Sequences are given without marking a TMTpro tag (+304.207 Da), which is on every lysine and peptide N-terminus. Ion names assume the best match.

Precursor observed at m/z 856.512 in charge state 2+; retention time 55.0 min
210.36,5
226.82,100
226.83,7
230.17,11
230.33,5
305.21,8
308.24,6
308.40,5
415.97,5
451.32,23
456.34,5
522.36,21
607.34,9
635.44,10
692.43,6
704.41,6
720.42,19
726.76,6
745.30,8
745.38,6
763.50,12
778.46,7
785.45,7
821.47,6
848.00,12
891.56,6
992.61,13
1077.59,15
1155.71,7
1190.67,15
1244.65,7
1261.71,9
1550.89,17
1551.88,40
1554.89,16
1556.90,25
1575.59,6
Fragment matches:
451.32 → y1 +K
522.36 → y2 +A
635.44 → y3 +L
763.50 → y4 +Q
891.56 → y5 +Q
992.61 → y6 +T
607.34 → b4
720.42 → b5 +I
821.47 → b6 +T
1077.59 → b8 +QQ
1190.67 → b9 +L
1261.71 → b10 +A
692.43 → a5
848.00 → precursor-NH3++
305.21 → whole tag
Best candidate: GGSTITQQLAK
Confidence in the match: 99%
Calculated mass: 1711.0125 Da
Matched intensity: 37%
Backbone bonds with an ion: 7 of 10
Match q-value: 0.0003
Protein: Penicillin-binding protein (Bd0141, Q6MRE6)
Position in protein: 102-112
Protein's organism: Bdellovibrio bacteriovorus
Precursor neutral mass: 1711.009 Da
Order not fixed by the main ion series: G1-T4

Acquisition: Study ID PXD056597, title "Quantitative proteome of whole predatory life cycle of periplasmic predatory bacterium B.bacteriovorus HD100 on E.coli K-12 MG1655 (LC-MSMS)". The material is from Bdellovibrio bacteriovorus HD100. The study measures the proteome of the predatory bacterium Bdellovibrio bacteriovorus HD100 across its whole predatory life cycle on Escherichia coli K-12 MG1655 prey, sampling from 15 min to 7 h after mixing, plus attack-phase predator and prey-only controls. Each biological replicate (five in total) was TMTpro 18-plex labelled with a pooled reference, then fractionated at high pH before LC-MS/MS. The sample was digested using trypsin. MS used: Orbitrap Fusion Lumos.